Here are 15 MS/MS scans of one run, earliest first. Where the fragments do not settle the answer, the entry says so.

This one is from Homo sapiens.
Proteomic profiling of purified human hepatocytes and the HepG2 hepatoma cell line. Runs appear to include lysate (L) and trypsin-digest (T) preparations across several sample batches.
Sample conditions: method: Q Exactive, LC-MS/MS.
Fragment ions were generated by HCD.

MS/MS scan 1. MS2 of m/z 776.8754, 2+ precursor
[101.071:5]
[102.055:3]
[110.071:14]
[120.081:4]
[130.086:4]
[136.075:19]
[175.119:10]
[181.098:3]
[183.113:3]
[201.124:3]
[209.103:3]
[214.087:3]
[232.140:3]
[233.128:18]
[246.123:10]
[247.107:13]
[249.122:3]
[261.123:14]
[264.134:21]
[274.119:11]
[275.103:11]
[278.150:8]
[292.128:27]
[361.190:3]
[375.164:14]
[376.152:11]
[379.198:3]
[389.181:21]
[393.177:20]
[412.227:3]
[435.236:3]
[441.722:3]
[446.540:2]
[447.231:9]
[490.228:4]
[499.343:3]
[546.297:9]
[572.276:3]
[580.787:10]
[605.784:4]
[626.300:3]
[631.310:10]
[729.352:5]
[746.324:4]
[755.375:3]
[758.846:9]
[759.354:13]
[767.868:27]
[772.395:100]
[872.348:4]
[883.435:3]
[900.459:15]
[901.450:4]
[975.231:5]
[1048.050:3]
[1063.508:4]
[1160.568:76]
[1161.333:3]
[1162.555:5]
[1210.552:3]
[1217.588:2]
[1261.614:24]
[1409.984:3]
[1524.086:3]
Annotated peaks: {"175.119": "y1", "232.140": "y2", "447.231": "y4", "546.297": "y5", "772.395": "y7", "900.459": "y8", "1063.508": "y9", "1160.568": "y10", "580.787": "y10++", "1261.614": "y11", "631.310": "y11++", "292.128": "b2", "393.177": "b3", "490.228": "b4", "755.375": "y7-NH3", "883.435": "y8-NH3", "441.722": "y8-H2O++", "572.276": "y10-NH3++", "274.119": "b2-H2O", "275.103": "b2-NH3", "375.164": "b3-H2O", "376.152": "b3-NH3", "101.071": "a1", "264.134": "a2", "767.868": "precursor-H2O++", "233.128": "PY-CO internal", "261.123": "PY internal", "389.181": "PYQ internal", "102.055": "imm E", "136.075": "imm Y"}
Match: QYTPYQPEVSQGR, 0.99
Formula: C68H101N19O23
Error: +2.9 ppm

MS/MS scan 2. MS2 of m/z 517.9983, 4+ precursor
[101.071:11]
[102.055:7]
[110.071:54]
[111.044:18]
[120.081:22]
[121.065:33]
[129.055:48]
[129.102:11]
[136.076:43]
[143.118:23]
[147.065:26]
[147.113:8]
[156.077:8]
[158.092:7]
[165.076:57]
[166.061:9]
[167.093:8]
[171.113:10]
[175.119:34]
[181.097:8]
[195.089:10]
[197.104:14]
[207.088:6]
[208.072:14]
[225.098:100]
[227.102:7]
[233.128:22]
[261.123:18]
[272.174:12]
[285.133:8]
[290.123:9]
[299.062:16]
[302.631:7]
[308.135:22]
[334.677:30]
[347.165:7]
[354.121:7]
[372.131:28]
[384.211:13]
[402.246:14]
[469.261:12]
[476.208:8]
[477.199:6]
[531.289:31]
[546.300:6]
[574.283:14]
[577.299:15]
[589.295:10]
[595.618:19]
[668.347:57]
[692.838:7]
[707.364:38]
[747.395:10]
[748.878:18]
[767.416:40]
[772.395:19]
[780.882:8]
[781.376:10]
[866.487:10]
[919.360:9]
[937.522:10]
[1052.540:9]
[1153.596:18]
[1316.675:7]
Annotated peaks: {"175.119": "y1", "402.246": "y3", "531.289": "y4", "668.347": "y5", "334.677": "y5++", "158.092": "y1-NH3", "101.071": "imm Q", "102.055": "imm E", "110.071": "imm H", "136.076": "imm Y"}
Match: GDQAHM[Oxidation]PYTTAVIHEVQR, 0.75; else GDQAHM[Oxidation]PYTTAIVHEVQR, 0.10

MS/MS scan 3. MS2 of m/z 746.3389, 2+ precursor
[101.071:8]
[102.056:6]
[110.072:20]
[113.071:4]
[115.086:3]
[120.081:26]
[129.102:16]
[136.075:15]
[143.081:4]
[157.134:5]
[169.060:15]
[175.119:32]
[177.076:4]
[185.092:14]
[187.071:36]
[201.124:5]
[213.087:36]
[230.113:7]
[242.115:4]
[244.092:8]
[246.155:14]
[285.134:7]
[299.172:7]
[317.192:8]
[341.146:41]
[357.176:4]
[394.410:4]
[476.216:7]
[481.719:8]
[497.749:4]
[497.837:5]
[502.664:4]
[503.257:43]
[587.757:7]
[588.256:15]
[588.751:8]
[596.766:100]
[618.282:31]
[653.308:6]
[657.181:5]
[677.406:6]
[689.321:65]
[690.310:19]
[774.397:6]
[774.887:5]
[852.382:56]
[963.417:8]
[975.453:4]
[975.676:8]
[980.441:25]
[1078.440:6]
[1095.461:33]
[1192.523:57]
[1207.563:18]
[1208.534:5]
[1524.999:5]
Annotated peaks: {"175.119": "y1", "246.155": "y2", "317.192": "y3", "503.257": "y5", "618.282": "y6", "689.321": "y7", "852.382": "y8", "980.441": "y9", "1095.461": "y10", "1192.523": "y11", "596.766": "y11++", "653.308": "y12++", "187.071": "b2", "963.417": "y9-NH3", "481.719": "y9-H2O++", "1078.440": "y10-NH3", "587.757": "y11-H2O++", "588.256": "y11-NH3++", "169.060": "b2-H2O", "102.056": "a1", "115.086": "AA-CO internal", "143.081": "AA internal", "185.092": "PD-CO internal", "213.087": "PD internal", "244.092": "DQ internal", "341.146": "PDQ internal", "101.071": "imm Q", "136.075": "imm Y"}
Match: EGLPDQYADGEAAR, 0.99
Formula: C62H94N18O25
Error: -0.3 ppm

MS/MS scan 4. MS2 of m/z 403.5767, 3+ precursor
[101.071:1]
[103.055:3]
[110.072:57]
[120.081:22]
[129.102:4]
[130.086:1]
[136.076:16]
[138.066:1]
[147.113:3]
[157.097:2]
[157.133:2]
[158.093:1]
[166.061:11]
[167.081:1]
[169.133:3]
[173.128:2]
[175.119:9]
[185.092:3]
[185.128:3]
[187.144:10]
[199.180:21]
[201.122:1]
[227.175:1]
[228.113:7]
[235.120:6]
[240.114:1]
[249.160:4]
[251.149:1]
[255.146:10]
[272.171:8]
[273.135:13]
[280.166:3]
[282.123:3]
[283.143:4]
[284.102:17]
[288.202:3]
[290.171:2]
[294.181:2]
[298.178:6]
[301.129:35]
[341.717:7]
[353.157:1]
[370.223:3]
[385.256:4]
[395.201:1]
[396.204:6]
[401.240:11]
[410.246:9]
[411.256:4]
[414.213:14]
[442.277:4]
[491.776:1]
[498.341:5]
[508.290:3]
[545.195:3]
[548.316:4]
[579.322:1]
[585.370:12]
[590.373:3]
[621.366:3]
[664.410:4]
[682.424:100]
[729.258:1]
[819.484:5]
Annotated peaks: {"175.119": "y1", "272.171": "y2", "385.256": "y3", "498.341": "y4", "585.370": "y5", "682.424": "y6", "341.717": "y6++", "819.484": "y7", "410.246": "y7++", "491.776": "y8++", "548.316": "y9++", "227.175": "b2", "158.093": "y1-NH3", "255.146": "y2-NH3", "664.410": "y6-H2O", "401.240": "y7-H2O++", "199.180": "a2", "157.097": "PS-CO internal", "167.081": "PS-H2O internal", "173.128": "SL-CO internal", "185.092": "PS internal", "201.122": "SL internal", "235.120": "HP internal", "273.135": "YH-CO internal", "280.166": "PSL-H2O internal", "298.178": "PSL internal", "301.129": "YH internal", "414.213": "IYH internal", "110.072": "imm H", "136.076": "imm Y"}
Match: IIYHPSLLPR, 0.50; else IIYHPSILPR, 0.50

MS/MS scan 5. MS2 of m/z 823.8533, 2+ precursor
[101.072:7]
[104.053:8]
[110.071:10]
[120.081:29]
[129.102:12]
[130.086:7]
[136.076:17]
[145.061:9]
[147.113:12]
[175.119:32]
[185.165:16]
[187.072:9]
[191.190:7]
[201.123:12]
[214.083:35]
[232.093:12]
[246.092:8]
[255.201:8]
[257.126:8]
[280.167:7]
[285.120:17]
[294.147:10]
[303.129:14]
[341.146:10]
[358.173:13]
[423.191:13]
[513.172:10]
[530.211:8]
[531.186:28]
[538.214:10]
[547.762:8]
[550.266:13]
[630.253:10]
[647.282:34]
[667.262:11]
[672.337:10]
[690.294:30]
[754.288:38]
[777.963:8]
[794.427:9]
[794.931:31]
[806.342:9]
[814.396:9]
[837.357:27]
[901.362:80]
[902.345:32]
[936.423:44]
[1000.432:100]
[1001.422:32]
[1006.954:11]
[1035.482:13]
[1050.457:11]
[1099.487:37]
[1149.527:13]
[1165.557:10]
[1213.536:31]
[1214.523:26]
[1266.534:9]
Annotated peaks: {"147.113": "y1", "294.147": "y2", "423.191": "y3", "538.214": "y4", "667.262": "y5", "754.288": "y6", "901.362": "y7", "1000.432": "y8", "1099.487": "y9", "1213.536": "y10", "145.061": "b2", "232.093": "b3", "303.129": "b4", "647.282": "b7", "129.102": "y1-H2O", "130.086": "y1-NH3", "690.294": "y6-CH4SO", "837.357": "y7-CH4SO", "214.083": "b3-H2O", "285.120": "b4-H2O", "530.211": "b6-H2O", "531.186": "b6-NH3", "630.253": "b7-NH3", "246.092": "MN internal", "104.053": "imm M", "120.081": "imm F"}
Match: SGSAMNVVFSEDEM[Oxidation]K, 0.99
Formula: C67H107N17O27S2
Error: -2.6 ppm

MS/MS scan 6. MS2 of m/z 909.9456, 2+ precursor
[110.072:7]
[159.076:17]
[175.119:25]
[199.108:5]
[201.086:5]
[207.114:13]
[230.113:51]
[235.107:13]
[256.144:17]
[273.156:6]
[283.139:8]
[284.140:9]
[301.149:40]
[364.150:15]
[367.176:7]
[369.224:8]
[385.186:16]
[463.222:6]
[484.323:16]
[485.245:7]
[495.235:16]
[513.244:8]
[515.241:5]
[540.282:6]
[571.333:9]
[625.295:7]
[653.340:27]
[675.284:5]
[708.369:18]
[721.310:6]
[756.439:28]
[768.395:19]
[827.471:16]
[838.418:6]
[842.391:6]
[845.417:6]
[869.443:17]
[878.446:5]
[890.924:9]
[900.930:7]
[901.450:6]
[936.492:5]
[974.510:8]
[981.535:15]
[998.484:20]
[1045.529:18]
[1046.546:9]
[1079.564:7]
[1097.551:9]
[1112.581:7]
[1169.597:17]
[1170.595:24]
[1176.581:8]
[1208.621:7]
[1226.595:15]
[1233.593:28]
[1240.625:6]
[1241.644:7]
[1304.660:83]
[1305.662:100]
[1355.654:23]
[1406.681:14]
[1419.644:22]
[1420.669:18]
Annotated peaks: {"175.119": "y1", "484.323": "y4", "756.439": "y7", "827.471": "y8", "974.510": "y9", "1045.529": "y10", "1176.581": "y11", "1233.593": "y12", "1304.660": "y13", "1419.644": "y14", "159.076": "b2", "230.113": "b3", "301.149": "b4", "515.241": "b6", "1112.581": "y11-CH4SO", "283.139": "b4-H2O", "625.295": "b8-H2O", "273.156": "a4", "900.930": "precursor-H2O++", "1305.662": "y13 13C"}
Match: SAAAVDAGMAM[Oxidation]AGQSPVLR, 0.99
Formula: C74H127N23O26S2
Error: +0.1 ppm

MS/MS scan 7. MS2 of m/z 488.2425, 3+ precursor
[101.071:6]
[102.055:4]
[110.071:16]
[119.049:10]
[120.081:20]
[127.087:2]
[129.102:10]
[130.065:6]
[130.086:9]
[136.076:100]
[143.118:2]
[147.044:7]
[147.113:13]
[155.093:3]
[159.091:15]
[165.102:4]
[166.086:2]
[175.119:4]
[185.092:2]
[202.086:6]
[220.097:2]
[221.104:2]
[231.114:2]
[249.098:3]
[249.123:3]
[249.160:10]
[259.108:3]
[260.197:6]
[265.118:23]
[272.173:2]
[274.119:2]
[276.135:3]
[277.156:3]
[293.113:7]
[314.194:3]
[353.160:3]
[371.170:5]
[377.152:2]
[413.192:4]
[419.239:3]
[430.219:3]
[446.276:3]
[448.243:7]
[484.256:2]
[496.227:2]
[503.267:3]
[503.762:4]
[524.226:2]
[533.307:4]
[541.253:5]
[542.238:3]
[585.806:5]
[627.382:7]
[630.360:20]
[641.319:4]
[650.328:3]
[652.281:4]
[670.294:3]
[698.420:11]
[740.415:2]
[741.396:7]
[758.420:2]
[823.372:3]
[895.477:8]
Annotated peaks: {"147.113": "y1", "260.197": "y2", "446.276": "y3", "533.307": "y4", "630.360": "y5", "758.420": "y6", "895.477": "y7", "448.243": "y7++", "585.806": "y9++", "650.328": "y10++", "293.113": "b2", "129.102": "y1-H2O", "130.086": "y1-NH3", "740.415": "y6-H2O", "741.396": "y6-NH3", "503.267": "y8-H2O++", "503.762": "y8-NH3++", "641.319": "y10-H2O++", "265.118": "a2", "185.092": "PS internal", "274.119": "SW internal", "276.135": "FQ internal", "353.160": "PSW-H2O internal", "371.170": "PSW internal", "413.192": "FQH internal", "484.256": "PSWL internal", "541.253": "FQHQ internal", "542.238": "EFQH internal", "101.071": "imm Q", "102.055": "imm E", "110.071": "imm H", "120.081": "imm F", "136.076": "imm Y", "159.091": "imm W"}
Match: YEFQHQPSWLK, 0.99
Formula: C70H95N17O18
Error: +1.1 ppm

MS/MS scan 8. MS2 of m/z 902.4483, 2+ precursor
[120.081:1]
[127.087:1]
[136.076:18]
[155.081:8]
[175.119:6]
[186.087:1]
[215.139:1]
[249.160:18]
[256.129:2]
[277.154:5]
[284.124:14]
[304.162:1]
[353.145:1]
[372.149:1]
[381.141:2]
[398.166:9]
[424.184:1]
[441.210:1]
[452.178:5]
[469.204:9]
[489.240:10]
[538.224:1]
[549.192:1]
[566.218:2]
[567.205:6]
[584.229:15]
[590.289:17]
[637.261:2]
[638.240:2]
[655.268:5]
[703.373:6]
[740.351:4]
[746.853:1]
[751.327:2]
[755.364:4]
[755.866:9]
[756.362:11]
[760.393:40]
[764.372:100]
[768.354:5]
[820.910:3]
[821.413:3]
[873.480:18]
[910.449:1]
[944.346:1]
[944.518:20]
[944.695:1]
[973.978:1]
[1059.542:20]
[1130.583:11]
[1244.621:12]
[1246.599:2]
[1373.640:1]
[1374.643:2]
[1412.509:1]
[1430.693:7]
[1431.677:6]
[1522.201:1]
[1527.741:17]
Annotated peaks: {"175.119": "y1", "304.162": "y2", "489.240": "y4", "590.289": "y5", "703.373": "y6", "760.393": "y7", "873.480": "y8", "944.518": "y9", "1059.542": "y10", "1130.583": "y11", "1244.621": "y12", "1430.693": "y14", "1527.741": "y15", "764.372": "y15++", "820.910": "y16++", "277.154": "b2", "755.364": "y15-H2O++", "755.866": "y15-NH3++", "249.160": "a2", "127.087": "PG-CO internal", "155.081": "PG internal", "186.087": "NA internal", "215.139": "LT internal", "284.124": "PGE internal", "372.149": "GENA internal", "398.166": "PGEN internal", "469.204": "PGENA internal", "584.229": "PGENAD internal", "136.076": "imm Y", "756.362": "y15-NH3++ 13C", "821.413": "y16++ 13C"}
Match: YLPGENADALGLTGQER, 0.99
Formula: C77H122N22O28
Error: +1.2 ppm

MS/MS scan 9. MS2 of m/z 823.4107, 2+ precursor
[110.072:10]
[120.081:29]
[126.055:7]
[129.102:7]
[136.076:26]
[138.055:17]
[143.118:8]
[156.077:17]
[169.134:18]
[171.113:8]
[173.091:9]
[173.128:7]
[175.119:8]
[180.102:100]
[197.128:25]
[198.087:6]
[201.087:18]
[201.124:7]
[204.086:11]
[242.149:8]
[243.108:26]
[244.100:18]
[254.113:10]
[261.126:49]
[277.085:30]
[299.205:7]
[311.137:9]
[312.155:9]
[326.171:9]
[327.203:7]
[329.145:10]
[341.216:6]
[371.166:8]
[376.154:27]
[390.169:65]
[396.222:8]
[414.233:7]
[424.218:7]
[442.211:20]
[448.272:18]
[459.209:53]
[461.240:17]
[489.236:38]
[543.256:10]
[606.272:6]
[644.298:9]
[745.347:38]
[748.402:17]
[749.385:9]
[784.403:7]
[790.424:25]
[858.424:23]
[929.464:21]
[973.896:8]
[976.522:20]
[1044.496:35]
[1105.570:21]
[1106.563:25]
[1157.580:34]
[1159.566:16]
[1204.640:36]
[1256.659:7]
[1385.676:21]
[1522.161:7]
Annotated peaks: {"156.077": "y1", "243.108": "y2", "371.166": "y3", "442.211": "y4", "543.256": "y5", "644.298": "y6", "745.347": "y7", "858.424": "y8", "929.464": "y9", "1044.496": "y10", "1157.580": "y11", "1256.659": "y12", "1385.676": "y13", "261.126": "b2", "390.169": "b3", "489.236": "b4", "197.128": "b2-CH4SO", "326.171": "b3-CH4SO", "461.240": "a4", "376.154": "M[Oxidation]EV internal", "110.072": "imm H"}
Match: IM[Oxidation]EVIDAITTTAQSH, 0.99
Formula: C69H116N18O26S
Error: +2.4 ppm

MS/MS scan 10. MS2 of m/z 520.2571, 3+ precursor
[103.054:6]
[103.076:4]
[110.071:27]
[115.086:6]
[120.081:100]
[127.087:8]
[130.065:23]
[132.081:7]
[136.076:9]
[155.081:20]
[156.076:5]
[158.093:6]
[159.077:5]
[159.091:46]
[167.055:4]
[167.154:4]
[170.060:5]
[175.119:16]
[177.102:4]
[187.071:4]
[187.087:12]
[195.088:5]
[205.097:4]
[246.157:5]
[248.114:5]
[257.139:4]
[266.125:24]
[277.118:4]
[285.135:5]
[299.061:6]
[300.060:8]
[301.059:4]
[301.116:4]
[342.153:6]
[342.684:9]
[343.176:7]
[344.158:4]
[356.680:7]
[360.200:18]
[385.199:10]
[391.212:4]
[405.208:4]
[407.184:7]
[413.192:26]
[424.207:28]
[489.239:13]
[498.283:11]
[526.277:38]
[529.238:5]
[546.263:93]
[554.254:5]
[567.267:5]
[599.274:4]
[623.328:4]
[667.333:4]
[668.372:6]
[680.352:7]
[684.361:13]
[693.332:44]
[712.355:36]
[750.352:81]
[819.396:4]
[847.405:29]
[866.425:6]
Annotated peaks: {"175.119": "y1", "246.157": "y2", "360.200": "y3", "489.239": "y4", "546.263": "y5", "693.332": "y6", "750.352": "y7", "847.405": "y8", "424.207": "y8++", "266.125": "b3", "413.192": "b4", "526.277": "b5", "712.355": "b6", "356.680": "b6++", "405.208": "b7++", "866.425": "b8", "158.093": "y1-NH3", "343.176": "y3-NH3", "529.238": "y5-NH3", "248.114": "b3-H2O", "385.199": "a4", "498.283": "a5", "684.361": "a6", "127.087": "PG-CO internal", "155.081": "PG internal", "159.077": "GE-CO internal", "177.102": "GF-CO internal", "187.071": "GE internal", "195.088": "GH internal", "205.097": "GF internal", "257.139": "HF-CO internal", "285.135": "HF internal", "301.116": "GEN internal", "342.153": "GHF internal", "110.071": "imm H", "120.081": "imm F", "159.091": "imm W"}
Match: AGHFLWPGFGENAR, 0.99
Formula: C73H99N21O18
Error: +1.1 ppm

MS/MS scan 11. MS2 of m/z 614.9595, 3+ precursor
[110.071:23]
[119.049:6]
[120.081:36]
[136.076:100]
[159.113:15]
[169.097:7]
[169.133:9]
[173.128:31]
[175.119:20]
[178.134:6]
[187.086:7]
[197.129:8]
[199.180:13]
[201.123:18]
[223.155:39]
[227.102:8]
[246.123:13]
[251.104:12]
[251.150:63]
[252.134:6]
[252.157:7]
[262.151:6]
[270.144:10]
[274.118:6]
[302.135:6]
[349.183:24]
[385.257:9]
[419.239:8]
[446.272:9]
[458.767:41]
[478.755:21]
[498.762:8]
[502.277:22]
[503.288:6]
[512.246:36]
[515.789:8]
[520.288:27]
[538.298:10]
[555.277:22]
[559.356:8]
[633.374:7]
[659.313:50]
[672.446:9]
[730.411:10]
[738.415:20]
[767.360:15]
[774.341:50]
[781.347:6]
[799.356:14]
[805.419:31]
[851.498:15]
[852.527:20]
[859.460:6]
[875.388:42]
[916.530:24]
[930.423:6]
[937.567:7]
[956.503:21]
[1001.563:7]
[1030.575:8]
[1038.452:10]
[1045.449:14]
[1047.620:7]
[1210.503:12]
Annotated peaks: {"175.119": "y1", "262.151": "y2", "349.183": "y3", "512.246": "y4", "659.313": "y5", "774.341": "y6", "875.388": "y7", "1038.452": "y8", "1210.503": "y10", "251.150": "b2", "419.239": "b4", "520.288": "b5", "633.374": "b6", "805.419": "b8", "502.277": "b5-H2O", "223.155": "a2", "169.097": "PA internal", "251.104": "YS internal", "252.134": "PAT-H2O internal", "270.144": "PAT internal", "555.277": "PATIGD internal", "110.071": "imm H", "120.081": "imm F", "136.076": "imm Y"}
Match: HLPATIGDYTDFYSSR, 0.99
Formula: C83H119N21O27
Error: -1.0 ppm
Probable co-eluting peptide: SINPM[Oxidation]LLLTGR, charge 2, m/z 615.85; its peaks: b2 201.123, y4 446.272, y5 559.356, y8 916.530, y9 1030.575

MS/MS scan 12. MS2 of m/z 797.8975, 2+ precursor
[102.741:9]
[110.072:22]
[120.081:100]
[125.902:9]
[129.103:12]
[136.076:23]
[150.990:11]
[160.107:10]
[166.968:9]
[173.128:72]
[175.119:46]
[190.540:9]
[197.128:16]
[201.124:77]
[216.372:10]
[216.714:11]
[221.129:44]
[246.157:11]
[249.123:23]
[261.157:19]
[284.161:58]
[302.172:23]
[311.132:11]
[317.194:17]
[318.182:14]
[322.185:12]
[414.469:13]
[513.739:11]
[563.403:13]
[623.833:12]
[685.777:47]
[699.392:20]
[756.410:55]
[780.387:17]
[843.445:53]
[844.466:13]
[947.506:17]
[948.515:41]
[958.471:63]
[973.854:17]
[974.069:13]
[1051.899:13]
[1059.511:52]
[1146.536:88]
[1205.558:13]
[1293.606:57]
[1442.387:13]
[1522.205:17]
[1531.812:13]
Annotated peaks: {"175.119": "y1", "246.157": "y2", "317.194": "y3", "699.392": "y6", "756.410": "y7", "843.445": "y8", "958.471": "y9", "1059.511": "y10", "1146.536": "y11", "1293.606": "y12", "201.124": "b2", "302.172": "b3", "284.161": "b3-H2O", "173.128": "a2", "197.128": "PV internal", "221.129": "TF-CO internal", "249.123": "TF internal", "120.081": "imm F"}
Match: SLTFSTDSGPVWAAR, 0.99
Formula: C71H107N19O23
Error: +1.1 ppm

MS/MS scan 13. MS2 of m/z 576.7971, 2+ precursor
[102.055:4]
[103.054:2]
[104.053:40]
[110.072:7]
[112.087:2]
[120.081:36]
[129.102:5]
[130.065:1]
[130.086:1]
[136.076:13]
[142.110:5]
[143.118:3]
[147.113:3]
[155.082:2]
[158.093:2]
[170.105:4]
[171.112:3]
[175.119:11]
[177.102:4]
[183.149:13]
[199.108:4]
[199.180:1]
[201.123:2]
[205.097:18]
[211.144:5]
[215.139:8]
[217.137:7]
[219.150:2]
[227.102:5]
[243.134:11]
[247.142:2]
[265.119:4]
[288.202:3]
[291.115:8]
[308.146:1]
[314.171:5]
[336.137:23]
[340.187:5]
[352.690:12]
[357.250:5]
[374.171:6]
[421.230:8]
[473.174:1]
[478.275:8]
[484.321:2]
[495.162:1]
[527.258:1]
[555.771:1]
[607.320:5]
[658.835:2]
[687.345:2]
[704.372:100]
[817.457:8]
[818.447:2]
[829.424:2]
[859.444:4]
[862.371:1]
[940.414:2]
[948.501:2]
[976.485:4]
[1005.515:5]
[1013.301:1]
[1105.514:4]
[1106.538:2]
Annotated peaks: {"175.119": "y1", "478.275": "y4", "607.320": "y5", "704.372": "y6", "352.690": "y6++", "817.457": "y7", "948.501": "y8", "1005.515": "y9", "205.097": "b2", "336.137": "b3", "158.093": "y1-NH3", "687.345": "y6-NH3", "177.102": "a2", "308.146": "a3", "183.149": "IP-CO internal", "199.108": "PE-CO internal", "211.144": "IP internal", "219.150": "FV-CO internal", "227.102": "PE internal", "247.142": "FV internal", "340.187": "IPE internal", "374.171": "PEF internal", "102.055": "imm E", "104.053": "imm M", "112.087": "imm R-NH3", "120.081": "imm F"}
Match: FGMIPEFVGR, 0.99
Formula: C54H81N13O13S
Error: -0.1 ppm

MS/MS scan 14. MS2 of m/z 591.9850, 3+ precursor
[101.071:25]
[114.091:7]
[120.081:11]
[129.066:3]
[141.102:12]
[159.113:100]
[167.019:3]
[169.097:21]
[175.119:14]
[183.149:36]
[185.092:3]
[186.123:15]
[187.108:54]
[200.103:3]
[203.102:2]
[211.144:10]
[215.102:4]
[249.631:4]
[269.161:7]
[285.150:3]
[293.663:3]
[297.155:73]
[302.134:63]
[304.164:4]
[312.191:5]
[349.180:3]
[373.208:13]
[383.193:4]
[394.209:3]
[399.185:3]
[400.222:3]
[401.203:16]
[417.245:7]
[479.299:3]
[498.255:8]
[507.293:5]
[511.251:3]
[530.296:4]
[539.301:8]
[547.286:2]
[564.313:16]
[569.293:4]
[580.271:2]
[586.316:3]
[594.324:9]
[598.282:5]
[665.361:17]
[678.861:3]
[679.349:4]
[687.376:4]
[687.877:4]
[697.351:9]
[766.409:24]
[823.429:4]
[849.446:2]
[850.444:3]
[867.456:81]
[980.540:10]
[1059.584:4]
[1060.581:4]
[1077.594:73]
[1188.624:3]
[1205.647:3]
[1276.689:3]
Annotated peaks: {"175.119": "y1", "304.164": "y2", "417.245": "y3", "564.313": "y4", "665.361": "y5", "766.409": "y6", "867.456": "y7", "980.540": "y8", "1077.594": "y9", "539.301": "y9++", "1205.647": "y10", "1276.689": "y11", "687.376": "y12++", "187.108": "b2", "302.134": "b3", "401.203": "b4", "498.255": "b5", "569.293": "b6", "697.351": "b7", "400.222": "y3-NH3", "547.286": "y4-NH3", "849.446": "y7-H2O", "1059.584": "y9-H2O", "530.296": "y9-H2O++", "1188.624": "y10-NH3", "594.324": "y10-H2O++", "678.861": "y12-NH3++", "169.097": "b2-H2O", "383.193": "b4-H2O", "159.113": "a2", "373.208": "a4", "183.149": "PI-CO internal", "185.092": "TT-H2O internal", "200.103": "AQ internal", "203.102": "TT internal", "211.144": "PI internal", "215.102": "VD internal", "297.155": "PAQ internal", "312.191": "PIT internal", "394.209": "PAQP internal", "507.293": "PAQPI internal", "101.071": "imm Q", "120.081": "imm F", "687.877": "y12++ 13C", "850.444": "y7-H2O 13C", "1060.581": "y9-H2O 13C"}
Match: SVDVPAQPITTTFLER, 0.99
Formula: C79H128N20O26
Error: +1.3 ppm

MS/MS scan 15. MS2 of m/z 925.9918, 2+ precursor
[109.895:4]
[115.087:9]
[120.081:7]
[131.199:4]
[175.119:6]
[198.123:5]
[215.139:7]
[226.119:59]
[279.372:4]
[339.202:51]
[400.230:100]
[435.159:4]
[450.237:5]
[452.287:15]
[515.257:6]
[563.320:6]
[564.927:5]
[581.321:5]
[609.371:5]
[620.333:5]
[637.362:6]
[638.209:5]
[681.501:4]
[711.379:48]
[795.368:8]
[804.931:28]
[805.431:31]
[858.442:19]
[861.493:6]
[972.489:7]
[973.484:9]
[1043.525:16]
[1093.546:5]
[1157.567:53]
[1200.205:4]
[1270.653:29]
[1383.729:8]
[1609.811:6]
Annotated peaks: {"175.119": "y1", "400.230": "y3", "515.257": "y4", "711.379": "y6", "858.442": "y7", "972.489": "y8", "1043.525": "y9", "1157.567": "y10", "1270.653": "y11", "1383.729": "y12", "804.931": "y14++", "450.237": "b4-H2O", "563.320": "b5-H2O", "215.139": "a2", "198.123": "PQ-CO internal", "226.119": "PQ internal", "339.202": "LPQ internal", "452.287": "LPQL internal", "637.362": "PQLINA internal", "120.081": "imm F", "805.431": "y14++ 13C"}
Match: ELPQLINANFPVDPQR, 0.99
Formula: C83H131N23O25
Error: +0.2 ppm